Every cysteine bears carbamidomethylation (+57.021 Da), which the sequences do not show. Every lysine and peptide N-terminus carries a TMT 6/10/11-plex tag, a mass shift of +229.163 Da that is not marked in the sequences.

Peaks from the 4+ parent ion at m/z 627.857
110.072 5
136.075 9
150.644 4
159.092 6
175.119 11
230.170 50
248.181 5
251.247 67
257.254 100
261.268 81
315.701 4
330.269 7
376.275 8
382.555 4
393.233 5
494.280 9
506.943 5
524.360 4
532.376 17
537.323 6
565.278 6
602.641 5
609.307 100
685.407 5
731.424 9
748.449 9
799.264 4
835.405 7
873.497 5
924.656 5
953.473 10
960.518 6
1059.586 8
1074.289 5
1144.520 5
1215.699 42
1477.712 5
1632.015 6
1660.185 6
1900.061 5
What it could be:
1. YTDPETKPAWITDKR	very high
PTMs: only the fixed ones | Formula: C106[13C]12H185N24[15N]3O32 | Monoisotopic mass: 2507.3993 Da | Explained intensity: 42% | Backbone bonds with an ion: 8 of 14 | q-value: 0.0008 | Residues whose order the peaks leave open: P4-E5, T6-K7, P8-I11, T12-D13
Ion assignments: 136.075: Imm-Y | 159.092: Imm-W | 175.119: y1 | 230.170: intact tag | 393.233: b1 | 494.280: b2 | 532.376: y2 | 609.307: b3 | 685.407: int PETK | 731.424: y4-NH3 | 748.449: y4 | 835.405: b5 | 1215.699: y8

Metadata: Taxonomy: Mytilus galloprovincialis. Experimental condition: run type: fraction series; material: gills; mixed conditions: control, solvent control (acetone) and TDCPP 10 µg/L at 7 and 28 days; extract: high pH reversed-phase peptide fraction; fraction: fraction 6. Proteins were digested with trypsin. Data acquired on LTQ Orbitrap Elite.